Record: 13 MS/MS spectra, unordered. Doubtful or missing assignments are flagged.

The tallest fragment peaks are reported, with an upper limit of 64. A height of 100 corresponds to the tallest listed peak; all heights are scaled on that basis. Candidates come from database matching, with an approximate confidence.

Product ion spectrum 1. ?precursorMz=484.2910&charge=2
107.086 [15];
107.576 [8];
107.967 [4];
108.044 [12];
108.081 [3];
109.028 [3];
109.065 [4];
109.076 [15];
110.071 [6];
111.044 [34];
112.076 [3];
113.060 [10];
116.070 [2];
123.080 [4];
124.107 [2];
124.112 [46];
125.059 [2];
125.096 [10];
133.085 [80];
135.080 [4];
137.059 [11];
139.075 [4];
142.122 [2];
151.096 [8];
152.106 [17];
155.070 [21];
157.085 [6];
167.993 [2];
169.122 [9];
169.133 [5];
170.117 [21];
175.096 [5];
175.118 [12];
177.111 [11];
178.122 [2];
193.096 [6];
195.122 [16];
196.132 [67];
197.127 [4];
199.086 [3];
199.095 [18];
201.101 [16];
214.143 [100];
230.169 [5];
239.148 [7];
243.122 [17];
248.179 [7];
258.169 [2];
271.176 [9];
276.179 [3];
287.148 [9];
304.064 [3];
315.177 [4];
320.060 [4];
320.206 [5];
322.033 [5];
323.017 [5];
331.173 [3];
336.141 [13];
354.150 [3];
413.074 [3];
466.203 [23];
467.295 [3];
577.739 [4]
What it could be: unidentified

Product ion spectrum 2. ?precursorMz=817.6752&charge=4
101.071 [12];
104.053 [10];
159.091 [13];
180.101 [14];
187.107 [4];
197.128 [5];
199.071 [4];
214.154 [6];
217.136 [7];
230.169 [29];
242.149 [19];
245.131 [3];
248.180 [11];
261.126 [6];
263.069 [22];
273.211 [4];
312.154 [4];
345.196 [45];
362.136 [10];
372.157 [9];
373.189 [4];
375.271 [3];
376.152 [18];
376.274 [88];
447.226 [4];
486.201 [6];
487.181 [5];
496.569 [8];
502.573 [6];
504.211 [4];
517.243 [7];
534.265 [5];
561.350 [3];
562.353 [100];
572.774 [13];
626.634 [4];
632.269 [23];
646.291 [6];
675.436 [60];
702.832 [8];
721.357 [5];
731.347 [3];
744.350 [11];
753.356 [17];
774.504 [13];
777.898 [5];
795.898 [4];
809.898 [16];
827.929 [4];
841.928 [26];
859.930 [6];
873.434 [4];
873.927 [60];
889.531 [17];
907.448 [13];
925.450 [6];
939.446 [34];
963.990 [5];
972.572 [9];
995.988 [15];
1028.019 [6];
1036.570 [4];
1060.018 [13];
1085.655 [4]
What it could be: no peptide assigned

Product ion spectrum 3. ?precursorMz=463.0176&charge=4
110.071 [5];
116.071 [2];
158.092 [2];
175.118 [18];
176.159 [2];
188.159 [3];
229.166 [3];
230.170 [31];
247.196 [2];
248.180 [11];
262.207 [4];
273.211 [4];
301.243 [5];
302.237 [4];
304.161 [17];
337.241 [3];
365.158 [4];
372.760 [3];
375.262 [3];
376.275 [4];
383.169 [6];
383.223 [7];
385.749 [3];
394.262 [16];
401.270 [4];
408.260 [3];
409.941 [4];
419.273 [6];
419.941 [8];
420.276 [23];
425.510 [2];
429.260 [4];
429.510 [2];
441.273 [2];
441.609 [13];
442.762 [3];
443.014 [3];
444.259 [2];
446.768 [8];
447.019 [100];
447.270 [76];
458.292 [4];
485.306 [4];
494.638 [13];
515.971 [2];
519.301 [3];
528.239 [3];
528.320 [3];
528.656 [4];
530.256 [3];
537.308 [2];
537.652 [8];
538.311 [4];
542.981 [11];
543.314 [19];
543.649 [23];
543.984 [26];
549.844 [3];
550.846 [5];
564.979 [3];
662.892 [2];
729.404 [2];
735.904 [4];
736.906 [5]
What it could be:
#1 (tmt)-NK(tmt)NM(ox)K(tmt)PEER 0.70
Interpreted peaks:
mz,ion
158.092,y1-NH3
175.118,y1
230.170,whole tag
304.161,y2
408.260,b3++
444.259,y5++
447.019,precursor-CH4SO++++
447.270,precursor-CH4SO++++ M+1
515.971,b7+++
530.256,y4

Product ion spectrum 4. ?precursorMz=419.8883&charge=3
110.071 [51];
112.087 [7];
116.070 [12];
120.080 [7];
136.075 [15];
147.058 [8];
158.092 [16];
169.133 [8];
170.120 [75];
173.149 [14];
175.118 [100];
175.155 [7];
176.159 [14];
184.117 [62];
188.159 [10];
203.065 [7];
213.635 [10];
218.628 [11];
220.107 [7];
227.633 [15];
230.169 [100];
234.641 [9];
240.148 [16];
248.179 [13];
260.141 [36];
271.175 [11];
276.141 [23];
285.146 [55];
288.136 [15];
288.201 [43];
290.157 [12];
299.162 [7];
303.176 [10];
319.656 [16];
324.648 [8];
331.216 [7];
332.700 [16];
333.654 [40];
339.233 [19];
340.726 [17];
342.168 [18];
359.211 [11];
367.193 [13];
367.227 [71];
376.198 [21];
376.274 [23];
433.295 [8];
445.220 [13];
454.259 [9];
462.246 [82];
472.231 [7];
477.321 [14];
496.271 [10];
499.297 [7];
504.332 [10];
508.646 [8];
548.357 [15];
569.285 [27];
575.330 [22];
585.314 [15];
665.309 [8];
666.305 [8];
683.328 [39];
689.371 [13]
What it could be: no peptide assigned

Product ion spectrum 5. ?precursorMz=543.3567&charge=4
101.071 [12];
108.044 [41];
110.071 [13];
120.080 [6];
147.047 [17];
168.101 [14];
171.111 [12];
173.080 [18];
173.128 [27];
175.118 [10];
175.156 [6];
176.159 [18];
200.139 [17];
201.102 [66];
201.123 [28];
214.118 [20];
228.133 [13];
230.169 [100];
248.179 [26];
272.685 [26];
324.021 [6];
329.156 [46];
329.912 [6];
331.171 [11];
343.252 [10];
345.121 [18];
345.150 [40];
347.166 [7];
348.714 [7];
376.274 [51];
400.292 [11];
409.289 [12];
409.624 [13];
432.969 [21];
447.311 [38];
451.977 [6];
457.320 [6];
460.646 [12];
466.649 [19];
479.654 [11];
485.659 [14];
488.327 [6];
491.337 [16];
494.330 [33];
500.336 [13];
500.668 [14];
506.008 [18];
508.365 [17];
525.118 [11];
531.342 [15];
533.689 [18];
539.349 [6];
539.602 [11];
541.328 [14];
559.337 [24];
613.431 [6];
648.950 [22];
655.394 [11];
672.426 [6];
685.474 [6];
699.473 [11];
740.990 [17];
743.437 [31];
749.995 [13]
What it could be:
#1 (tmt)-K(tmt)AK(tmt)PLATTQPAK(tmt) 0.90
Interpreted peaks:
mz,ion
101.071,imm(Q)
230.169,whole tag
272.685,y3++
376.274,y1
409.289,b5+++
409.624,b5+++ M+1
432.969,b6+++
447.311,y2
466.649,b7+++
500.336,b8+++
500.668,b8+++ M+1
508.365,b3++
613.431,b5++
648.950,b6++
655.394,y4-NH3
672.426,y4
699.473,b7++
740.990,b8-H2O++
749.995,b8++

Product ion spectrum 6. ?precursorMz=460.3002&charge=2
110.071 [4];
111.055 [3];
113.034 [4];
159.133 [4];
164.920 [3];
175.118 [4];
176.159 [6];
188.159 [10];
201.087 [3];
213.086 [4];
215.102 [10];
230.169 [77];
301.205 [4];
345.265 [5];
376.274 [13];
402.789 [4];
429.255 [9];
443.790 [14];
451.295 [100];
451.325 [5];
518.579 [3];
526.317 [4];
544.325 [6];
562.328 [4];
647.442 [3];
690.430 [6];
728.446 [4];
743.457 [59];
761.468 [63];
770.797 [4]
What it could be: unidentified

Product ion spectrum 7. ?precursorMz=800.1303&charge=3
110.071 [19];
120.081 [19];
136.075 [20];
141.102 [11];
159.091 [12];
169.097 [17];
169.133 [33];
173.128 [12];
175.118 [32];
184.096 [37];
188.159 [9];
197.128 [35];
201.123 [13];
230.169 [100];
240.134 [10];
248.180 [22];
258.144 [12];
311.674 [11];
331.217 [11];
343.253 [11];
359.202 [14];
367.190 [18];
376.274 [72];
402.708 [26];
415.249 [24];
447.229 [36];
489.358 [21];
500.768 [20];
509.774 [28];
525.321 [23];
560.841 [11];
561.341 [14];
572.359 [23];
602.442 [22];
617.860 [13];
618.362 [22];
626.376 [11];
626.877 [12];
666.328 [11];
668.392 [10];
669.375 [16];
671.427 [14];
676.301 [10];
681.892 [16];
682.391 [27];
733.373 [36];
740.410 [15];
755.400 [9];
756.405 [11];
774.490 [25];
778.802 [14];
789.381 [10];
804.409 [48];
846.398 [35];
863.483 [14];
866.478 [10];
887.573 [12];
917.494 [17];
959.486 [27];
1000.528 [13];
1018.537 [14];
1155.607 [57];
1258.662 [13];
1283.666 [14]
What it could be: no reliable match

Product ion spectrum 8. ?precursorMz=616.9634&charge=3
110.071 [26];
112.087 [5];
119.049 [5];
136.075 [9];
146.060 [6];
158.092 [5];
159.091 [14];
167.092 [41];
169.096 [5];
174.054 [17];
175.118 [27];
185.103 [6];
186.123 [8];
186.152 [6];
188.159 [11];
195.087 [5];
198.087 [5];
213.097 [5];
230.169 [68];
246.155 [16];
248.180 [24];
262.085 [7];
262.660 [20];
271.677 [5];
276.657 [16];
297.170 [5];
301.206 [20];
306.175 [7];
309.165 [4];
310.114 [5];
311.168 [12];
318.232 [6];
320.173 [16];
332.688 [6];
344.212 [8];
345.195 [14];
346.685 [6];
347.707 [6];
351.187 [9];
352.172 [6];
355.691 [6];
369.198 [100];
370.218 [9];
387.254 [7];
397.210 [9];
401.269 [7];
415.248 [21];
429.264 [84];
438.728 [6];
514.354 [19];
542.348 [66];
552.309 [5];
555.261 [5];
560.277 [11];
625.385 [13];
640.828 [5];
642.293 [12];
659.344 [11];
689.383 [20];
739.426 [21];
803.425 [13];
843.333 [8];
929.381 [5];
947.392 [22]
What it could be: none found

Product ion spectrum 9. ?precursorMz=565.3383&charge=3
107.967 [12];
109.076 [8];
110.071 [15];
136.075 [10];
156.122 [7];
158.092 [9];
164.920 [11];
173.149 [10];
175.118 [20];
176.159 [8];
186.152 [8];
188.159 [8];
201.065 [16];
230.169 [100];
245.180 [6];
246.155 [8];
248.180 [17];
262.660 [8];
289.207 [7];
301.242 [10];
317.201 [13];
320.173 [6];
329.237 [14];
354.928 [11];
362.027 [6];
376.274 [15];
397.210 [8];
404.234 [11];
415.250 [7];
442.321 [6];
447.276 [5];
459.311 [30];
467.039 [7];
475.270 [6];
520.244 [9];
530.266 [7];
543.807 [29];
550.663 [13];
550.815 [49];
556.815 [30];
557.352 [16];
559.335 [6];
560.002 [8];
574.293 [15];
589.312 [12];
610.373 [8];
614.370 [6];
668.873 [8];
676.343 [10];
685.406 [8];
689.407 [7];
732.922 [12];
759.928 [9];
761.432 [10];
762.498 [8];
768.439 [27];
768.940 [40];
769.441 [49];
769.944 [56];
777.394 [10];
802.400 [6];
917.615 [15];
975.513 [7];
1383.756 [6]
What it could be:
#1 (tmt)-STGNTSSPK(tmt)K(tmt) 0.55
Interpreted peaks:
mz,ion
230.169,whole tag
289.207,a1
317.201,b1
376.274,y1
447.276,a3
459.311,y4++
475.270,b3
559.335,precursor-H2O+++
589.312,b4
610.373,y7++
689.407,y9++
777.394,b6
917.615,y4

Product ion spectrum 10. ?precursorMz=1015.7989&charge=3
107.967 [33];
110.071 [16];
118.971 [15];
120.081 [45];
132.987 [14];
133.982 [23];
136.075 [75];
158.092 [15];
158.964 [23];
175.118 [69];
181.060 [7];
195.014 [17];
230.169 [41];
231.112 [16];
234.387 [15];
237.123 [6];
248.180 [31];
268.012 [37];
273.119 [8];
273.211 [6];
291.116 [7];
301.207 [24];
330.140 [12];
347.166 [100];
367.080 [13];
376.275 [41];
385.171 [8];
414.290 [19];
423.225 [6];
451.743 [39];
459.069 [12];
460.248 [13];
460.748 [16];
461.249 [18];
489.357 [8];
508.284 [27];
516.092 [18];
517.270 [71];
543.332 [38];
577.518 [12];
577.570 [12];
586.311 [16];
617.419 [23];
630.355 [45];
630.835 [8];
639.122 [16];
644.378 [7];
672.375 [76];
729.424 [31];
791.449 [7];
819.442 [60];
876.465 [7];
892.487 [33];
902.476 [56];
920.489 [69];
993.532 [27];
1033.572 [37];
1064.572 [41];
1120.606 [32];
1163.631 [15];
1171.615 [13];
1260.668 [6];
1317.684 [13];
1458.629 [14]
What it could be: unassigned

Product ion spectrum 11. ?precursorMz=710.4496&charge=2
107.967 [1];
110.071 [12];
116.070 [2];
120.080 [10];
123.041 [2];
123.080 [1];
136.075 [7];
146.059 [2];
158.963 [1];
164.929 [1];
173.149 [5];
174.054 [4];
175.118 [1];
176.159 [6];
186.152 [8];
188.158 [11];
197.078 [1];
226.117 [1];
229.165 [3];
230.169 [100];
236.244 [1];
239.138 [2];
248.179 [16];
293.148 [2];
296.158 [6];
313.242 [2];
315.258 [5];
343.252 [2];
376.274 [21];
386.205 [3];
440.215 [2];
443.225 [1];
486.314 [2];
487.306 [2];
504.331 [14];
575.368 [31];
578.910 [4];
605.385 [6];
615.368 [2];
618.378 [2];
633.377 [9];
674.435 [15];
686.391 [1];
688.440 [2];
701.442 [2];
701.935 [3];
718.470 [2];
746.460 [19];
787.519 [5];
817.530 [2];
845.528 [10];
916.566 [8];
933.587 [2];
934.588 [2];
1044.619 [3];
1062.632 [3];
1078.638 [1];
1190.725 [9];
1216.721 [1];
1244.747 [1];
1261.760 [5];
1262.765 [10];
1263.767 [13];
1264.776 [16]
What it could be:
#1 (tmt)-LALFLEQK(tmt) 0.65
Interpreted peaks:
mz,ion
120.080,imm(F)
230.169,whole tag
315.258,a1
343.252,b1
376.274,y1
487.306,y2-NH3
504.331,y2
615.368,y3-H2O
633.377,y3
674.435,b4
701.442,precursor-H2O++
701.935,precursor-NH3++
746.460,y4
787.519,b5
916.566,b6
1044.619,b7

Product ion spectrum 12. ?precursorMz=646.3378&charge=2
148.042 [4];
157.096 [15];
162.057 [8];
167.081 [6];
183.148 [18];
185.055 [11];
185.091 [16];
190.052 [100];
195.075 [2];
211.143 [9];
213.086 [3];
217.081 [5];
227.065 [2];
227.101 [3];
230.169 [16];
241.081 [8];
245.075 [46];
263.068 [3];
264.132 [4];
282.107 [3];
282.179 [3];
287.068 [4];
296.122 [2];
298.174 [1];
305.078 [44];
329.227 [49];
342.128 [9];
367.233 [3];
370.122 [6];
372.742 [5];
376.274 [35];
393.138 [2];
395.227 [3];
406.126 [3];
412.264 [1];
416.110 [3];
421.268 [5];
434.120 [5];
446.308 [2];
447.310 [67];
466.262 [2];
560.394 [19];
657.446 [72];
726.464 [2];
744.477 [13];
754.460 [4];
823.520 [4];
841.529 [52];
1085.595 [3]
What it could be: no peptide assigned

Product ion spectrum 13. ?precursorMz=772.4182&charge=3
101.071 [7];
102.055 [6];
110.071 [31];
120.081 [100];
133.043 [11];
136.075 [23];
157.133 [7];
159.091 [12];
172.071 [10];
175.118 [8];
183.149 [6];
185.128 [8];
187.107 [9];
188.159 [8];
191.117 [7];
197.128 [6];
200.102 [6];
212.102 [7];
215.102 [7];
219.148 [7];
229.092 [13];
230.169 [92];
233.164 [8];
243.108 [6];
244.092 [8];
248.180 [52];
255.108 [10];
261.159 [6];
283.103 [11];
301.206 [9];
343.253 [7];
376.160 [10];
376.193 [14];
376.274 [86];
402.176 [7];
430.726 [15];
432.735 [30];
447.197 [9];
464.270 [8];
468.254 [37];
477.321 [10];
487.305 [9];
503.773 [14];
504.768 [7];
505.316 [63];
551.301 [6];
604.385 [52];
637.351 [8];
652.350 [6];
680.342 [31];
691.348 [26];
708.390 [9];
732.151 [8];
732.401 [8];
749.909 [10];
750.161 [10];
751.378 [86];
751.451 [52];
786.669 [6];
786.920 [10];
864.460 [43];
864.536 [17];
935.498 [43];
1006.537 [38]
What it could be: none found

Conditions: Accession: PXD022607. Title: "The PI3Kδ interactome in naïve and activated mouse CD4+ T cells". Sample from Mus musculus. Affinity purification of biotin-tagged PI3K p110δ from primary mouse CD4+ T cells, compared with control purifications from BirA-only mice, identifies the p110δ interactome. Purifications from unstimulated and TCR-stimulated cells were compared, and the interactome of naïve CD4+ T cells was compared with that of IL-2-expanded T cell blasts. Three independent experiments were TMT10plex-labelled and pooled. Recorded for this sample: material: CD4+ T cell blasts; extract: streptavidin affinity purification; mixed: p110δ-AviTag vs control pull-down, unstimulated vs TCR-stimulated. The sample was digested using trypsin. Peptides were fragmented with HCD and the spectra were recorded on Q Exactive Plus.